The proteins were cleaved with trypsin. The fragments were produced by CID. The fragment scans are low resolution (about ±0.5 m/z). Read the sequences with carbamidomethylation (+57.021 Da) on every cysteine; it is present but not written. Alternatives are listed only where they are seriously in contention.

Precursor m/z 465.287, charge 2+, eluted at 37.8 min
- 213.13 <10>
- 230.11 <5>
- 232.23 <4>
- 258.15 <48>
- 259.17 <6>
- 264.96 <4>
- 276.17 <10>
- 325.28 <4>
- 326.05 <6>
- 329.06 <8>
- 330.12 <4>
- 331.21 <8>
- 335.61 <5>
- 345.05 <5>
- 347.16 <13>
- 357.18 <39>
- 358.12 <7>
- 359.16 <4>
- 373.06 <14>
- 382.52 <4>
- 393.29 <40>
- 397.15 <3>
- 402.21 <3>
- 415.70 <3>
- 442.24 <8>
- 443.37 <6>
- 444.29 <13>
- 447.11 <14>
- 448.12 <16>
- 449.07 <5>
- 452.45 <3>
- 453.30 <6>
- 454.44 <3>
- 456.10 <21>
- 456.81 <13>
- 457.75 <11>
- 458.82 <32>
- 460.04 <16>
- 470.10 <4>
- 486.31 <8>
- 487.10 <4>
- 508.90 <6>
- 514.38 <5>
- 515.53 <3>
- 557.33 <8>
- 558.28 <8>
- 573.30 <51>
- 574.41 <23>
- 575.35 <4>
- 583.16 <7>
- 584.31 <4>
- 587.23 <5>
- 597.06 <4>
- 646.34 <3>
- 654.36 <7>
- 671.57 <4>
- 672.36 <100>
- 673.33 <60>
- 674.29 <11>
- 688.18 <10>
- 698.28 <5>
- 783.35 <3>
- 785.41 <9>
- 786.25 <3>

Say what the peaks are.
{"276.17": "y2 +EK", "347.16": "y3 +A", "573.30": "y5 +II", "672.36": "y6 +V", "785.41": "y7 +I", "393.29": "y7++", "258.15": "b3 +SGI", "357.18": "b4 +V", "783.35": "b8", "230.11": "a3", "442.24": "y4-H2O or a5", "456.10": "precursor-H2O++", "358.12": "b4 isotope", "574.41": "y5 isotope", "786.25": "y7 isotope"}

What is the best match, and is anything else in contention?
  SGIVIIAEK - 0.99

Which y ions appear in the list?
y2, y3, y5, y6 and y7.

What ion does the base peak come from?
m/z 672.36 is assigned as y6, that is, the last 6 residues (VIIAEK), charge 1+.